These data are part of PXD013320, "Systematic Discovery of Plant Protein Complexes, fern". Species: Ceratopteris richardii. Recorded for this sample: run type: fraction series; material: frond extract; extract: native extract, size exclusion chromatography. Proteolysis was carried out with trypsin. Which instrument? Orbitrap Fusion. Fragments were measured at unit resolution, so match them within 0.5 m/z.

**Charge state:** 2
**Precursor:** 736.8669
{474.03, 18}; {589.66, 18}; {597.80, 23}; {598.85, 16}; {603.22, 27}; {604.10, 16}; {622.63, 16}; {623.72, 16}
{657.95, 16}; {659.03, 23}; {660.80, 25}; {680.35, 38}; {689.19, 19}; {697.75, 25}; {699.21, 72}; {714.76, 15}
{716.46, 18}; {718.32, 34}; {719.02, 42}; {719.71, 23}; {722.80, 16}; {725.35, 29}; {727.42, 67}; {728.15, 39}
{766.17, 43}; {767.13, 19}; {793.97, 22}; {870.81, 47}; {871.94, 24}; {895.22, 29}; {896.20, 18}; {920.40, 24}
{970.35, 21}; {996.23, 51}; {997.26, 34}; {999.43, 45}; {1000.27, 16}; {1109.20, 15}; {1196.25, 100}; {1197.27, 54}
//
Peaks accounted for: 474.03 y_4, 603.22 y_5 +E, 766.17 y_6 +Y, 895.22 y_7 +E, 996.23 y_8 +T, 1109.20 y_9 +L, 1196.25 y_10 +S, 999.43 b_8, 689.19 b_6-H2O, 727.42 parent-H2O 2+, 767.13 y_6 M+1, 896.20 y_7 M+1, 997.26 y_8 M+1, 1000.27 b_8 M+1, 1197.27 y_10 M+1
Best hit: YISLTEYEDALR
Certainty: 0.99
Modified residues: none; Precursor error: -0.2 ppm; Explained intensity: 46%; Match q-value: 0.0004; Species: Ceratopteris richardii; Measured neutral mass: 1471.719 Da; Order not shown by the fragments: Y1-I2, D9-R12